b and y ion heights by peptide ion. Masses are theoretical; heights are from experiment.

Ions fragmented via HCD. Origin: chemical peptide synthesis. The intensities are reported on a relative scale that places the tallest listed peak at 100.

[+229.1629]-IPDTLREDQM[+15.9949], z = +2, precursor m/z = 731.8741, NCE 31
mass_to_charge = 166.053 h = 3 annotation = y1, mass_to_charge = 294.112 h = 2 annotation = y2, mass_to_charge = 343.254 h = 100 annotation = b1, mass_to_charge = 463.287 h = 4 annotation = b6++, mass_to_charge = 527.808 h = 2 annotation = b7++, mass_to_charge = 555.334 h = 21 annotation = b3, mass_to_charge = 560.751 h = 2 annotation = y9++, mass_to_charge = 585.322 h = 56 annotation = b8++,
mass_to_charge = 649.351 h = 7 annotation = b9++, mass_to_charge = 656.382 h = 2 annotation = b4, mass_to_charge = 769.466 h = 2 annotation = b5, mass_to_charge = 908.414 h = 4 annotation = y7, mass_to_charge = 1120.494 h = 12 annotation = y9

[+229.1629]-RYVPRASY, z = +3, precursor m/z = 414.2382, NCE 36
mass_to_charge = 182.081 h = 34 annotation = y1, mass_to_charge = 193.639 h = 38 annotation = b1++, mass_to_charge = 269.113 h = 15 annotation = y2, mass_to_charge = 275.171 h = 12 annotation = b2++, mass_to_charge = 297.156 h = 4 annotation = y5++, mass_to_charge = 324.705 h = 35 annotation = b3++, mass_to_charge = 373.232 h = 10 annotation = b4++, mass_to_charge = 386.271 h = 11 annotation = b1,
mass_to_charge = 496.251 h = 5 annotation = y4, mass_to_charge = 549.335 h = 6 annotation = b2, mass_to_charge = 593.304 h = 100 annotation = y5, mass_to_charge = 648.403 h = 10 annotation = b3, mass_to_charge = 692.373 h = 28 annotation = y6, mass_to_charge = 745.456 h = 9 annotation = b4, mass_to_charge = 855.436 h = 18 annotation = y7

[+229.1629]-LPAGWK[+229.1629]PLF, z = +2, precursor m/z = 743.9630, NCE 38
mass_to_charge = 279.170 h = 2 annotation = y2, mass_to_charge = 343.254 h = 100 annotation = b1, mass_to_charge = 376.223 h = 6 annotation = y3, mass_to_charge = 440.307 h = 3 annotation = b2, mass_to_charge = 511.344 h = 3 annotation = b3, mass_to_charge = 556.355 h = 28 annotation = b6++, mass_to_charge = 568.366 h = 4 annotation = b4, mass_to_charge = 572.839 h = 5 annotation = y8++,
mass_to_charge = 604.881 h = 3 annotation = b7++, mass_to_charge = 661.423 h = 8 annotation = b8++, mass_to_charge = 733.481 h = 14 annotation = y4, mass_to_charge = 754.445 h = 8 annotation = b5, mass_to_charge = 919.560 h = 3 annotation = y5, mass_to_charge = 976.582 h = 7 annotation = y6, mass_to_charge = 1047.619 h = 4 annotation = y7, mass_to_charge = 1111.703 h = 2 annotation = b6,
mass_to_charge = 1144.672 h = 48 annotation = y8

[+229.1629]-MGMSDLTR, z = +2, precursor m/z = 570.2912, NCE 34
mass_to_charge = 175.119 h = 49 annotation = y1, mass_to_charge = 276.167 h = 5 annotation = y2, mass_to_charge = 361.211 h = 16 annotation = b1, mass_to_charge = 389.251 h = 100 annotation = y3, mass_to_charge = 418.232 h = 8 annotation = b2, mass_to_charge = 504.278 h = 2 annotation = y4, mass_to_charge = 549.273 h = 15 annotation = b3, mass_to_charge = 591.310 h = 3 annotation = y5,
mass_to_charge = 636.305 h = 6 annotation = b4, mass_to_charge = 722.350 h = 2 annotation = y6, mass_to_charge = 751.332 h = 93 annotation = b5, mass_to_charge = 779.372 h = 20 annotation = y7, mass_to_charge = 864.416 h = 20 annotation = b6, mass_to_charge = 965.463 h = 12 annotation = b7